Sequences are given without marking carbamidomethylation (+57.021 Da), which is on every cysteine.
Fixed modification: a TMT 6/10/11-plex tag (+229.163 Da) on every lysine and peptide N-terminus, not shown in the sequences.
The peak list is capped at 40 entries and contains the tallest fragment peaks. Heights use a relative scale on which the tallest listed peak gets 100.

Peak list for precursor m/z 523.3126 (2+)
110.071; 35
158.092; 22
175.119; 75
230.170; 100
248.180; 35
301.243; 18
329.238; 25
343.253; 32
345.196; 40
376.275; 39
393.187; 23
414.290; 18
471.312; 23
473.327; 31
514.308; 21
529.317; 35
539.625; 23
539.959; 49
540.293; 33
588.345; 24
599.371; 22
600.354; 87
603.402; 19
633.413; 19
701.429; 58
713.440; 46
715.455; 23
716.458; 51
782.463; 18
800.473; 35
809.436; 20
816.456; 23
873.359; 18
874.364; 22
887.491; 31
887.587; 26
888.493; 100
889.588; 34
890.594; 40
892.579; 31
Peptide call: DIAALSAR [firm]
PTMs: only the fixed ones
Intensity explained: 39%
Protein match: Glutaminase-like protein (CTHT_0062180, G0SE26)
Protein's organism: Chaetomium thermophilum
Residues the ladder does not order: none
Fragment assignments: 230.17 [whole tag], 600.35 [b4], 175.12 [y1], 701.43 [y7], 713.44 [b5], 345.20 [b1], 800.47 [b6], 529.32 [b3], 588.35 [y6], 158.09 [y1-NH3], 514.31 [prec-H2O(2+)], 782.46 [b6-H2O]

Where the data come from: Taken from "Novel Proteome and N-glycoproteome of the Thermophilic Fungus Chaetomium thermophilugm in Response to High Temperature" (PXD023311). Sample species: Thermochaetoides thermophila. Sample conditions: strain: CGMCC 3.17990; material: mycelium; medium: CCM medium; time: 3 days growth; temperature: 30, 50 and 55 °C mixed in one TMT set; fraction: 7. The digest was prepared with trypsin. These are HCD spectra acquired on Q Exactive Plus.